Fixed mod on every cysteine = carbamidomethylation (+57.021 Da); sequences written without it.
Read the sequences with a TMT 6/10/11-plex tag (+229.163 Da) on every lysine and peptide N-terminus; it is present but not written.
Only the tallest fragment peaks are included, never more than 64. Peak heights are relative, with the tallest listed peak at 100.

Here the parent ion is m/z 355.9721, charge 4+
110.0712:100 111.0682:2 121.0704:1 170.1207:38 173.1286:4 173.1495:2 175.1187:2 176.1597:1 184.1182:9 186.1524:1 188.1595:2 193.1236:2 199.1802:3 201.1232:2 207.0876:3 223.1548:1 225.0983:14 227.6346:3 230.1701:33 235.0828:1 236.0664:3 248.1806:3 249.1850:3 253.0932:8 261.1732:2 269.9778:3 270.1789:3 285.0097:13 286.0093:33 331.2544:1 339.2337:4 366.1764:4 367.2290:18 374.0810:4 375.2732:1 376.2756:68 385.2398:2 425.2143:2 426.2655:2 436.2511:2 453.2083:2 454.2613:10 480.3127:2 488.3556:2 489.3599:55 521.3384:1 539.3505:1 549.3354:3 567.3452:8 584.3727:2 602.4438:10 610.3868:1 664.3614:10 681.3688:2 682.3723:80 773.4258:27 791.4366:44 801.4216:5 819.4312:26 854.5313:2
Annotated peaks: 376.28 y1+; 489.36 y2+; 602.44 y3+; 854.53 y5+; 367.23 b1+; 184.12 b1++; 454.26 b2+; 227.63 b2++; 567.35 b3+; 682.37 b4+; 819.43 b5+; 436.25 b2-H2O+; 549.34 b3-H2O+; 664.36 b4-H2O+; 801.42 b5-H2O+; 339.23 a1+; 426.27 a2+; 539.35 a3+; 791.44 a5+; 173.13 internal SL-CO; 201.12 internal SL; 225.10 internal DH-CO; 253.09 internal DH; 366.18 internal LDH; 453.21 internal SLDH; 110.07 immonium H; 230.17 tag ion
Interpretation: HSLDHLLK (prob. 99%)
Elemental formula: C59[13C]8H111N15[15N]2O16
Calculated monoisotopic mass: 1419.8604 Da
Precursor error: -0.8 ppm
Share of listed intensity explained: 76%
Bonds covered: 7 of 7
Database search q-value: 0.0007
Stretches of unproven order: none

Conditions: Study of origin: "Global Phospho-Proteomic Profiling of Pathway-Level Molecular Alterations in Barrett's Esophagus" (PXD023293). Species of origin: Homo sapiens. Conditions of this sample: material: esophageal biopsy; multiplexed: Barrett's esophagus, paired adjacent normal and non-Barrett's control biopsies. Digestion protease: trypsin. Instrument used: Q Exactive HF-X. These are deconvoluted peaks, so an ion of higher charge, the precursor included, can appear at its 1+ m/z.